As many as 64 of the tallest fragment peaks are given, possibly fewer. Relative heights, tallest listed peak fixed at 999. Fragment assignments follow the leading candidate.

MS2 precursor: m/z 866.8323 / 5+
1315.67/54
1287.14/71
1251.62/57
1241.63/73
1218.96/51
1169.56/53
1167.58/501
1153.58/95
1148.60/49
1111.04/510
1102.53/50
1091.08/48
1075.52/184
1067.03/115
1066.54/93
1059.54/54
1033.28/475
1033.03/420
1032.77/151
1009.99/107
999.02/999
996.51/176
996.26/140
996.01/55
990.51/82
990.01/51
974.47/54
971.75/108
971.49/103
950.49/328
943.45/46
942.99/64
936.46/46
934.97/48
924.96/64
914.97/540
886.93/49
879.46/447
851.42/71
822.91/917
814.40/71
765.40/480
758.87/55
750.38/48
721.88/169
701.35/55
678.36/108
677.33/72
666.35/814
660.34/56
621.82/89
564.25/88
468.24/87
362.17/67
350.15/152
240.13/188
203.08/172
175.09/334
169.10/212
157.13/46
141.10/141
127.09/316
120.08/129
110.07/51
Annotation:
999.02,y(18)++
822.91,y(14)++
666.35,y(18)+++
914.97,y(16)++
1111.04,b(19)++
1167.58,b(20)++
765.40,y(13)++
879.46,y(15)++
175.09,a(2)
950.49,y(17)++
169.10,internal-PA
240.13,internal-PAA
1075.52,b(18)++
203.08,b(2)
721.88,y(12)++
350.15,b(3)
141.10,internal-PA-CO
120.08,Imm-F
678.36,y(11)++
621.82,y(10)++
564.25,b(5)
468.24,internal-PAALD
990.51,y(18)-NH3++
1241.63,y(22)++
677.33,b(6)
851.42,b(15)++
1287.14,b(23)++
814.40,y(14)-NH3++
362.17,internal-FVD
924.96,b(16)++
1251.62,b(22)++
990.01,y(18)-H2O++
110.07,Imm-H
1102.53,b(10)-NH3
1148.60,y(21)++
1091.08,y(20)++
Candidate sequences:
- AMFVDIGQEKNAFLHFWDALPAALDSSLEEIEREGRPK, 90%
Modified residues: none; Formula: C195H297N51O59S; Precursor error: -6.4 ppm; Matched intensity: 73%; From protein: Ribonuclease G (Amuc_0541, B2UP09); Order not fixed by the main ion series: A1-M2, V4-D5, G7-H15, E29-K38

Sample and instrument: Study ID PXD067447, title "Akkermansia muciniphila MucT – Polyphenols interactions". organism=Akkermansia muciniphila ATCC BAA-835. Recorded for this sample: strain: MucT (ATCC BAA-835); material: cells; medium: basal medium; treatment: vehicle control; time: 21 h. Protein cleavage by trypsin. MS instrument: Orbitrap Exploris 480 | fragmentation: HCD.